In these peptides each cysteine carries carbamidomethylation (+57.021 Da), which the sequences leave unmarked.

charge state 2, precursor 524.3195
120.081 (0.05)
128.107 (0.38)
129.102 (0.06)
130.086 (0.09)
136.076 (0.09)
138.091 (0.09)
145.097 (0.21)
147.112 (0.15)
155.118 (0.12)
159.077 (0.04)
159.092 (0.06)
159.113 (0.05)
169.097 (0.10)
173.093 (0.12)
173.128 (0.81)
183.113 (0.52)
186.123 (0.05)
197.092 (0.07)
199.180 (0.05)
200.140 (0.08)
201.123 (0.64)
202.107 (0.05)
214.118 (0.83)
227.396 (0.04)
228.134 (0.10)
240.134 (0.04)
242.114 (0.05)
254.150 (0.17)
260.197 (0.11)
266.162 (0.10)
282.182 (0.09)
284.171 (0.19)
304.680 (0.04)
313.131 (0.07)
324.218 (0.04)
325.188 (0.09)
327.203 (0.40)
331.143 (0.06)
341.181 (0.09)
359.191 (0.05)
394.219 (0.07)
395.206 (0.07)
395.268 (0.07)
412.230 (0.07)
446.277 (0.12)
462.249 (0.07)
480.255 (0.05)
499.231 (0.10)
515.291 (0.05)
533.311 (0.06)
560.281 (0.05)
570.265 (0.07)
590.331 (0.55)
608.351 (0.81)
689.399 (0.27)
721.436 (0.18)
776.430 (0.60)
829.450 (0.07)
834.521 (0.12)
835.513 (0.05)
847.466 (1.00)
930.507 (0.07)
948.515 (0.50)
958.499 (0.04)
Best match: VNLLPVQHK [confident]
Elemental formula: C48H82N14O12
Bonds covered: 6 of 8
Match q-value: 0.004
From protein: 23S rRNA (guanine(745)-N(1))-methyltransferase (rlmA, P36999)
Protein's organism: Escherichia coli
Peptide ends: one end was not made by the enzyme
Residues the ladder does not order: V1-N2, P5-V6
Fragment assignments: 129.102 = y1-H2O, 130.086 = y1-NH3, 147.112 = y1, 186.123 = a2, 197.092 = b2-NH3, 214.118 = b2, 266.162 = y2-H2O, 284.171 = y2, 304.680 = y5²⁺, 325.188 = internal-PVQ, 327.203 = b3, 394.219 = y3-H2O, 395.206 = y3-NH3, 412.230 = y3, 462.249 = internal-PVQH, 608.351 = y5, 721.436 = y6, 834.521 = y7

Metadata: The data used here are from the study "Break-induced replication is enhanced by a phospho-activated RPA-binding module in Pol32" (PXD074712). The study covers Escherichia coli and Saccharomyces cerevisiae. Sample details: material: recombinant Trx-Pol32 RBM (aa 248-264) fusion protein expressed in E. coli; treatment: in vitro kinase reaction with TAP-tagged Rim11. The peptides result from digestion with trypsin. Mass spectrometer Orbitrap Exploris 480, fragmentation HCD.